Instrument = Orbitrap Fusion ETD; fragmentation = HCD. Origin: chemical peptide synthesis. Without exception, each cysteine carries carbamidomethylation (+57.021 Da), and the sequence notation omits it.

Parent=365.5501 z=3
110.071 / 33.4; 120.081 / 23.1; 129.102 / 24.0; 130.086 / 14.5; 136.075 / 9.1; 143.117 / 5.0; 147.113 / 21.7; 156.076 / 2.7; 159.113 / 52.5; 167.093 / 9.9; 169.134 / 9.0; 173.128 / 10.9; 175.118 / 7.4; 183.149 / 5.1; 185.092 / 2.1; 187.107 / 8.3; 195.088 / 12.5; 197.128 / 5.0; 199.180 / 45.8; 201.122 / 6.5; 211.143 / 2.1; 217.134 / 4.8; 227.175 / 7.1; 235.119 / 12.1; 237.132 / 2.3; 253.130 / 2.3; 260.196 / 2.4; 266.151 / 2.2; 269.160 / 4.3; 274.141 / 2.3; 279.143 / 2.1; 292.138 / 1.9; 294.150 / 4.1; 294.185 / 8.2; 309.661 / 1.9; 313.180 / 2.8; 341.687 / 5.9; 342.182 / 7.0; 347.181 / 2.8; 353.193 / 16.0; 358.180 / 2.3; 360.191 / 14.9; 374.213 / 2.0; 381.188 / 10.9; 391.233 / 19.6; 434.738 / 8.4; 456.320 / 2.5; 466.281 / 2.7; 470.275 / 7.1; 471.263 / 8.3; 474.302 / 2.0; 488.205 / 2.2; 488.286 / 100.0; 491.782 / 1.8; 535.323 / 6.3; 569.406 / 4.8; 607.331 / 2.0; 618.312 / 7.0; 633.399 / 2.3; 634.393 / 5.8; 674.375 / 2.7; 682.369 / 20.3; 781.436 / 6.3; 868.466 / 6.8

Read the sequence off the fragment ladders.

At charge 3+, a precursor m/z of 365.5501 gives a neutral mass of 1093.628 Da.

y series, C-terminal residue first, counted from water plus a proton (19.018):
y1 147.113: +128.095 = K
y2 294.185: +147.072 = F
y3 391.233: +97.048 = P
y4 488.286: +97.053 = P
y6 682.369: +194.083 = a gap, perhaps G + H
y7 781.436: +99.067 = V
y8 868.466: +87.030 = S
From the last y ion up to MH+: 226.17 = perhaps L/I + L/I

What the steps support is [226.17]SV[194.083]PPFK; they leave the rest open.

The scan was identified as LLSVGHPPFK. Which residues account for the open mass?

LL accounts for the 226.17 gap (calc. 226.168).
GH accounts for the 194.083 gap (calc. 194.080).
Peptide mass: 1093.628 Da (calculated).

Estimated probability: 99%
Peak assignments: y_4 at 488.29 | int(SV-CO) at 159.11 | a_2 at 199.18 | immonium H at 110.07 | y_1-H2O at 129.10 | immonium F at 120.08 | y_1 at 147.11 | y_6 at 682.37 | y_3 at 391.23 | y_1-NH3 at 130.09 | int(GH) at 195.09 | int(HP) at 235.12 | int(SVGH) at 381.19 | int(LS-CO) at 173.13 | int(GH-CO) at 167.09 | y_8^2 at 434.74 | int(SV) at 187.11 | y_4-NH3 at 471.26 | y_2 at 294.19 | b_2 at 227.18 | y_4-H2O at 470.28 | int(PPF) at 342.18 | y_8 at 868.47 | int(LS) at 201.12 | y_7 at 781.44 | y_6^2 at 341.69 | y_5^2 at 313.18 | int(GHP) at 292.14